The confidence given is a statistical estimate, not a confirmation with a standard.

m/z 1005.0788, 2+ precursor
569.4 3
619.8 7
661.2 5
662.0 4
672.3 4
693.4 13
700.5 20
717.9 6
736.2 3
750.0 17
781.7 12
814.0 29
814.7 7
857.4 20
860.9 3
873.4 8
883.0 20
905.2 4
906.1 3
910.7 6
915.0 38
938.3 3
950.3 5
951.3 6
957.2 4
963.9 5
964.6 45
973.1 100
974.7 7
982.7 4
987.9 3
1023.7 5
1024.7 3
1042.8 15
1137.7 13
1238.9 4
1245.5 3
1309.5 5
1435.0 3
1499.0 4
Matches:
1) [+229.1629]-LK[+229.1629]PLLNTM[+15.9949]IQSNY (confidence 99%)
PTMs: a TMT 6/10/11-plex tag on the N-terminus, a TMT 6/10/11-plex tag on K2 and oxidation on M8 | Formula: C85[13C]8H155N19[15N]2O25S | Bonds covered: 10 of 12 | From protein: Transcobalamin-1 (TCN1, P20061) | Protein positions: 36-48 | Protein's organism: Homo sapiens | Cleavage: one end was not made by the enzyme
Peak identities:
569.4 3 ?
619.8 7 ?
661.2 5 ?
662.0 4 ?
672.3 4 ?
693.4 13 b8(2+)
700.5 20 b2
717.9 6 ?
736.2 3 ?
750.0 17 b9(2+)
781.7 12 ?
814.0 29 b10(2+)
814.7 7 ?
857.4 20 b11(2+)
860.9 3 ?
873.4 8 ?
883.0 20 ?
905.2 4 ?
906.1 3 ?
910.7 6 b4
915.0 38 b12(2+)
938.3 3 ?
950.3 5 ?
951.3 6 ?
957.2 4 ?
963.9 5 ?
964.6 45 ?
973.1 100 ?
974.7 7 ?
982.7 4 ?
987.9 3 ?
1023.7 5 b5
1024.7 3 b5 iso1
1042.8 15 ?
1137.7 13 b6
1238.9 4 b7
1245.5 3 ?
1309.5 5 ?
1435.0 3 ?
1499.0 4 b9

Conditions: organism=Homo sapiens. Protein cleavage by trypsin. Fragmentation by CID; spectra measured on Orbitrap Fusion Lumos. The fragment scans are low resolution (about ±0.5 m/z).